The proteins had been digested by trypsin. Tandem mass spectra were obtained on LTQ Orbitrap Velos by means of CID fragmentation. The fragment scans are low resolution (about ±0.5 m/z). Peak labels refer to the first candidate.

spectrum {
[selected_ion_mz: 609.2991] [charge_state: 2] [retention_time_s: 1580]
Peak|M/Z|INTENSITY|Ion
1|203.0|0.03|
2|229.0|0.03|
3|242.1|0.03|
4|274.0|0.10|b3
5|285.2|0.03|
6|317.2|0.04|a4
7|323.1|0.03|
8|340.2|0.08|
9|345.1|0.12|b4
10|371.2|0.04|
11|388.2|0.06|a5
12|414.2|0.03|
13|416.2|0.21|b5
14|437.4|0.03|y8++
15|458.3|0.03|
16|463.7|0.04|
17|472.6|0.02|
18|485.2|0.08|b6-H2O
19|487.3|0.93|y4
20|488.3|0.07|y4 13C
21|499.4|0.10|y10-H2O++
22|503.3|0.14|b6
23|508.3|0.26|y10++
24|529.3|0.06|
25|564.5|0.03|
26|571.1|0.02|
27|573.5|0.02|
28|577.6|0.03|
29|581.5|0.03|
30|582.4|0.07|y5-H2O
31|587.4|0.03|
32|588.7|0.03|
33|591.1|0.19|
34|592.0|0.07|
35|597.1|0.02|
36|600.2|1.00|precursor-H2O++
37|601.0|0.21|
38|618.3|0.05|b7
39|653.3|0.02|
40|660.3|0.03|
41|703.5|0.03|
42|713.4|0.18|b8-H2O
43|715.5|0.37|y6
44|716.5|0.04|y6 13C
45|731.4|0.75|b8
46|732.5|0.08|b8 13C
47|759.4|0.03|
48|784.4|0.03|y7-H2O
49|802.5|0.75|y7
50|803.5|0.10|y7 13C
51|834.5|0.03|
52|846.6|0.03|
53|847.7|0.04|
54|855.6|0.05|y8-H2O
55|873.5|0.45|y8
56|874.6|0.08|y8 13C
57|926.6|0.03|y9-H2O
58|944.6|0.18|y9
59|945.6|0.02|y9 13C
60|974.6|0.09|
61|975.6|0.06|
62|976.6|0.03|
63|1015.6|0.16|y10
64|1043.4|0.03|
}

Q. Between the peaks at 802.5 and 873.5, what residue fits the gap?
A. The residue mass of alanine (A) is 71.0, which matches the gap of 71.0.

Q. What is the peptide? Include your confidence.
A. AMAAASDLPNTR (prob. 0.99)

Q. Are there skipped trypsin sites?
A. None present.

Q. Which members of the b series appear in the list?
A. b3, b4, b5, b6, b7 and b8.

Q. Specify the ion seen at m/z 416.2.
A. m/z 416.2 is identified as b5, representing the first 5 residues (AMAAA), charge 1+.